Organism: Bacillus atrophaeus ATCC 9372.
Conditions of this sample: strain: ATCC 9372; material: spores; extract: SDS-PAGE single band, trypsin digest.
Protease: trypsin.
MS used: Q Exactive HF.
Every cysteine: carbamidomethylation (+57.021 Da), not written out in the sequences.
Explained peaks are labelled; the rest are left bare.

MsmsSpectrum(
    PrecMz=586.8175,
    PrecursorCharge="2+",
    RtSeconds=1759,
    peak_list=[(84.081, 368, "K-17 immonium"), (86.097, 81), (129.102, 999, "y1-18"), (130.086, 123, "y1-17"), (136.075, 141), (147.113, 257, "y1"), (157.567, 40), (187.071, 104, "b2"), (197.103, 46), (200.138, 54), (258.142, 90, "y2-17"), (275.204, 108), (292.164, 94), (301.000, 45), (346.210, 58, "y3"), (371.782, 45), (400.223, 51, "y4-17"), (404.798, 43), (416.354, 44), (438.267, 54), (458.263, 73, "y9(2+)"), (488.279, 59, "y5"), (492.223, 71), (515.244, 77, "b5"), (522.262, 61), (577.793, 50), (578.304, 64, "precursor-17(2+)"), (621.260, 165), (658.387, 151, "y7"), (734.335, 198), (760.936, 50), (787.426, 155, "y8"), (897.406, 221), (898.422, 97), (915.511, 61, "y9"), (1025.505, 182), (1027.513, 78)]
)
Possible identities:
#1 DAAKEAVAAAQK, confident
Mods: none
Formula: C49H85N15O18
Mass error: +0.6 ppm
Bond coverage: 7 of 11
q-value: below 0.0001
Protein match: Dihydroxyacetone/glyceraldehyde kinase (BATR1942_05715, A0ABM5LWF2)
Position in protein: 139-150
Neutral mass: 1171.620 Da
Residues the ladder does not order: D1-A2, A6-V7, A10-Q11